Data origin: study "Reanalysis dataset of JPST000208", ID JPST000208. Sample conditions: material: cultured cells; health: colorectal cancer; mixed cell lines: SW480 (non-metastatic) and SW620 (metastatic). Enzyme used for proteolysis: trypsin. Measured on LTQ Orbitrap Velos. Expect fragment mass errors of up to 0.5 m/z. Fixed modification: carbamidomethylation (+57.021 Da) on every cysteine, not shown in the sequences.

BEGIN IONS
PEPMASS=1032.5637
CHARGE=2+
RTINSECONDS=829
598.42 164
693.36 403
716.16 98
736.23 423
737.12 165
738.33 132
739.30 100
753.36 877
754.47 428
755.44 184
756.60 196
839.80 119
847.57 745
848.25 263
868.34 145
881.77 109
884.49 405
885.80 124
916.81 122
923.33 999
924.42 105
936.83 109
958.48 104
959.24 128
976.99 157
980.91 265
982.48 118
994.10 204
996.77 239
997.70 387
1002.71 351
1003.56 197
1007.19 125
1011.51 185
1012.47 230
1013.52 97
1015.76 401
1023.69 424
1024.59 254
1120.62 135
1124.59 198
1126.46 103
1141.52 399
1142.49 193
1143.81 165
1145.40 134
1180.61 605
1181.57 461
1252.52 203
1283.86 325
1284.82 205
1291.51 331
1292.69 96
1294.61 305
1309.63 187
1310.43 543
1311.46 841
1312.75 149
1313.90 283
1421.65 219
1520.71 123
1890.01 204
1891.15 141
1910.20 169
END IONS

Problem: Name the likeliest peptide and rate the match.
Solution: IKERVEEKEGIPPQQQR
Confidence in the match: 99%
Alternatives: none

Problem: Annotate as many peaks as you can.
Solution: 923.33 y8; 753.36 y6; 1311.46 b11; 847.57 y14++; 1180.61 y10; 1181.57 y10 isotope; 754.47 y6 isotope; 1023.69 p-H2O++; 884.49 b7; 1141.52 b9; 1294.61 b11-NH3; 848.25 y7-H2O; 1012.47 b8; 1421.65 y12-NH3; 1890.01 b16; 1124.59 b9-NH3; 1142.49 b9 isotope; 1309.63 y11; 598.42 a5; 1891.15 b16 isotope; 1520.71 y13-NH3; 924.42 y8 isotope; 1013.52 b8 isotope